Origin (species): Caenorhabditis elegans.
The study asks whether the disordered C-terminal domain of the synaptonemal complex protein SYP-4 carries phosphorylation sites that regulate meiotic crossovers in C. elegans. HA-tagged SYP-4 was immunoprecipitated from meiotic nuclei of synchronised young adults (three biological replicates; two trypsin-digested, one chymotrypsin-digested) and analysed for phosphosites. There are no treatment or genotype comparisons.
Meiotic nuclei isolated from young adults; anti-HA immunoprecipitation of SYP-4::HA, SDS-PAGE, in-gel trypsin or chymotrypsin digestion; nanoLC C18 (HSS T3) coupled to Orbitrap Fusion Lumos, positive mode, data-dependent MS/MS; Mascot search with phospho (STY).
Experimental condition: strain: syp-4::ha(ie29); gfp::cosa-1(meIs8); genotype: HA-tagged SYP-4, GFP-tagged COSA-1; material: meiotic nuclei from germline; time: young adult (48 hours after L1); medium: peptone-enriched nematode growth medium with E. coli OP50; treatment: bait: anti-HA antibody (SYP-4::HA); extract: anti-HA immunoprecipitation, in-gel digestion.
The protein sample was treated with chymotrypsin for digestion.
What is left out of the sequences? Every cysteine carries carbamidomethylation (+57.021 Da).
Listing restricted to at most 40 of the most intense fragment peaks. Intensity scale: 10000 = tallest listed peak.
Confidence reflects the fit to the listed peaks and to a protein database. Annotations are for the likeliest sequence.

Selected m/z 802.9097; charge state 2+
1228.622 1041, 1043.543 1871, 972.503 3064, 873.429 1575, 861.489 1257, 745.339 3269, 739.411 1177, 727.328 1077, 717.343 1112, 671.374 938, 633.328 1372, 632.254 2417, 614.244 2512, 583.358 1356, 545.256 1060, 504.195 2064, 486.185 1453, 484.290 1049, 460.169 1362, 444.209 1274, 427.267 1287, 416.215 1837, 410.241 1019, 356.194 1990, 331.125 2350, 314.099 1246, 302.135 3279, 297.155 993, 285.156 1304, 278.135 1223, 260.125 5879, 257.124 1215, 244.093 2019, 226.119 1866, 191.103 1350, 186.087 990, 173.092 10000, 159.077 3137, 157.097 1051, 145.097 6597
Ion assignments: 191.103 y2+ +AT, 278.135 y3+ +S, 633.328 y7+, 173.092 b2+ +TA, 302.135 b3+ +E, 504.195 b5+ +SD, 632.254 b6+ +Q, 745.339 b7+ +I, 873.429 b8+ +K, 972.503 b9+ +V, 1043.543 b10+ +A, 1228.622 b12+ +QG, 260.125 y3-H2O+, 416.215 y5-H2O+, 545.256 y6-NH3+, 486.185 b5-H2O+, 614.244 b6-H2O+, 727.328 b7-H2O+, 145.097 a2+, 717.343 a7+, 157.097 int GV, 159.077 int SA, 186.087 int QG, 244.093 int DQ, 257.124 int AQG, 285.156 int QGV, 331.125 int SDQ, 356.194 int VAQG, 427.267 int KVAQ, 444.209 int SDQI, 460.169 int ESDQ
Proposed peptide: TAESDQIKVAQGVSAT
Chance of being right: 99%
Modifications: none
Chemical formula: C66H113N19O27
Calculated mass: 1603.8053 Da
Precursor mass error: -0.3 ppm
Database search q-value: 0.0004
Residues the ladder does not order: T1-A2, S4-D5, Q11-G12, A15-T16